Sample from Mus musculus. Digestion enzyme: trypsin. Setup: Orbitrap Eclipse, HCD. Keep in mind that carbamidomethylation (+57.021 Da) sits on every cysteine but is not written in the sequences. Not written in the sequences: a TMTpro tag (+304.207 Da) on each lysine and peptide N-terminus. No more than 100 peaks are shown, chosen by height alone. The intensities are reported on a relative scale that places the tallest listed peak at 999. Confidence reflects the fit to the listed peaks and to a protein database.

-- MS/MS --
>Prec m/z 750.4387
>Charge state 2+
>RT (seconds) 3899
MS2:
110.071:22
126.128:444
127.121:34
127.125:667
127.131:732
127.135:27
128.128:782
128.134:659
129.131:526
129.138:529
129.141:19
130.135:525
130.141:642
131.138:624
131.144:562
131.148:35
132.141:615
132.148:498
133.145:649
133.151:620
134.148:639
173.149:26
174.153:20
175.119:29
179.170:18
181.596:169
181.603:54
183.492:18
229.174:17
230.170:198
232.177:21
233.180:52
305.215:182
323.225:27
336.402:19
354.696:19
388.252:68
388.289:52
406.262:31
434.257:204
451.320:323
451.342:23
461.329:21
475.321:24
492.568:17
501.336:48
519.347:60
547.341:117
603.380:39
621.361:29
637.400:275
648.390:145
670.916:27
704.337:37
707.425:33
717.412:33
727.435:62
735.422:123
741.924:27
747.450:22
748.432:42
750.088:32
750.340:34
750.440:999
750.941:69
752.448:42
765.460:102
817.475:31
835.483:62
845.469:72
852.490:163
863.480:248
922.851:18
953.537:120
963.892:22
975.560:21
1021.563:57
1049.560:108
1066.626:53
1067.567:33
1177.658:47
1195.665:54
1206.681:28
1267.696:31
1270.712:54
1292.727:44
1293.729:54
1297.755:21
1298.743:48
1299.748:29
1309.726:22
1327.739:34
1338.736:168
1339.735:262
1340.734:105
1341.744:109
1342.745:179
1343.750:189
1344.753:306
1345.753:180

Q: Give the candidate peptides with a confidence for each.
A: T(fo)ITSQWK
Confidence in the match: 90%

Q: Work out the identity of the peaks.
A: y1 451.32 | y2 637.40 | y3 765.46 | y4 852.49 | y5 953.54 | y6 1066.63 | b1 434.26 | b2 547.34 | b3 648.39 | b4 735.42 | b5 863.48 | b6 1049.56 | y3-H2O 747.45 | y3-NH3 748.43 | b4-H2O 717.41 | b5-H2O 845.47 | a1 406.26 | a2 519.35 | a4 707.43 | a5 835.48 | a6 1021.56 | p-NH3++ 741.92 | p++ 750.44 | intact tag 305.22 | reporter ion 126.13 | reporter ion 127.12 | reporter ion 127.13 | reporter ion 127.13 | reporter ion 127.14 | reporter ion 128.13 | reporter ion 128.13 | reporter ion 129.13 | reporter ion 129.14 | reporter ion 129.14 | reporter ion 130.14 | reporter ion 130.14 | reporter ion 131.14 | reporter ion 131.14 | reporter ion 131.15 | reporter ion 132.14 | reporter ion 132.15 | reporter ion 133.15 | reporter ion 133.15 | reporter ion 134.15 | p++ M+1 750.94

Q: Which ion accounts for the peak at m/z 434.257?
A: m/z 434.257, ion b1, the first residue (T), charge 1+.

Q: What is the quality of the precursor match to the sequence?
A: The computed m/z is 750.4393; the error is therefore -0.8 ppm.

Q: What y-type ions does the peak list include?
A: y1, y2, y3, y4, y5 and y6.

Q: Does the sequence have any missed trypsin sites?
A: Zero missed sites.